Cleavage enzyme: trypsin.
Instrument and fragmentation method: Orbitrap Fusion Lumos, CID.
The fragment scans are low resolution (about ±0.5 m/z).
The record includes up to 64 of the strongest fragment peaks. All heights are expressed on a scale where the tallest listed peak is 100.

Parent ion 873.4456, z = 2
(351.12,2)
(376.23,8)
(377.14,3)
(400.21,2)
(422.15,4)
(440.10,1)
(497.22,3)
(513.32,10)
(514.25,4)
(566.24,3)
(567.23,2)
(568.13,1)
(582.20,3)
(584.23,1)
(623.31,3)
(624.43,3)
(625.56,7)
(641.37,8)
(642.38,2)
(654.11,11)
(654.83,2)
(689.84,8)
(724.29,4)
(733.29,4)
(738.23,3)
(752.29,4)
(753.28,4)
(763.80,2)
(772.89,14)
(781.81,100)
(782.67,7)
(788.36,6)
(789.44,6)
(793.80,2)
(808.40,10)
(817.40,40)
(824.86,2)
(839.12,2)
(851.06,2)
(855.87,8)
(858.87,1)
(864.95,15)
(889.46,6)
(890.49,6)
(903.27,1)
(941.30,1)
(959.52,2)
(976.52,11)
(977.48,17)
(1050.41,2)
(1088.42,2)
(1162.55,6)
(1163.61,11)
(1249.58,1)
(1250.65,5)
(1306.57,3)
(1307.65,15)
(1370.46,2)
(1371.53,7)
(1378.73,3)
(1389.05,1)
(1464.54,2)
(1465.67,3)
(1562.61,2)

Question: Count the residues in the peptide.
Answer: 14 residues.

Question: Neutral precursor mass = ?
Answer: 1744.877 Da, i.e. (m/z − 1.00728) × 2.

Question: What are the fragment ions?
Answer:
376.23 y1
513.32 y2
641.37 y3
788.36 y4
889.46 y5
976.52 y6
1162.55 y7
1306.57 y9
654.11 y9²⁺
781.81 y12²⁺
817.40 y13²⁺
497.22 b6
584.23 b7
623.31 y3-H2O
624.43 y3-NH3
351.12 b4-H2O
422.15 b5-H2O
566.24 b7-H2O
752.29 b8-H2O
772.89 y12-H2O²⁺ or y12-NH3²⁺
808.40 y13-H2O²⁺ or y13-NH3²⁺
514.25 y2 M+1
642.38 y3 M+1

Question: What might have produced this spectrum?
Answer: [Acetyl]-AAPSAGSWSTFQHK[TMT6plex], 0.99

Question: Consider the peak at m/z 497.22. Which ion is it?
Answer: The signal at m/z 497.22 corresponds to b6, namely the first 6 residues (AAPSAG), charge 1+.